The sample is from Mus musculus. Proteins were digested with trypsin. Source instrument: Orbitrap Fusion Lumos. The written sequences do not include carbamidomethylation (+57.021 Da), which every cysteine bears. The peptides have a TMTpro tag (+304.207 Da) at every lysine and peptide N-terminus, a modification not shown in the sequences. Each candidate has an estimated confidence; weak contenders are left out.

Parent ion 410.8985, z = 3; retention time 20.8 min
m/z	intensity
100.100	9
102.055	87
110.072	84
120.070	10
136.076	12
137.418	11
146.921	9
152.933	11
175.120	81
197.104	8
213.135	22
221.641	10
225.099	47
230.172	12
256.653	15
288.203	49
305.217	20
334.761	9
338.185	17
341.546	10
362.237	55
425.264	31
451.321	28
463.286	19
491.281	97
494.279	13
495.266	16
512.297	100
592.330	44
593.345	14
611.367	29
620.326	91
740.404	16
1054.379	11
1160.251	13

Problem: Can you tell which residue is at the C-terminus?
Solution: It is arginine (R).

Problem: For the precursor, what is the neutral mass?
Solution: 1229.674 Da, obtained as 3 × (m/z − 1.00728).

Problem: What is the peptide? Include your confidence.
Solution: GEEVSHLR (high)

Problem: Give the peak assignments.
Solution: 512.297 (y4+); 491.281 (b2+); 620.326 (b3+); 102.055 (imm. E); 110.072 (imm. H); 175.120 (y1+); 362.237 (b1+); 288.203 (y2+); 225.099 (internal SH); 592.330 (a3+); 425.264 (y3+); 611.367 (y5+); 213.135 (y3++); 305.217 (tag ion); 463.286 (a2+); 338.185 (internal SHL); 495.266 (y4-NH3+); 740.404 (y6+); 256.653 (y4++); 593.345 (y5-H2O+); 494.279 (y4-H2O+); 197.104 (internal SH-CO)

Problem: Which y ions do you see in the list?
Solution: y1, y2, y3, y4, y5 and y6.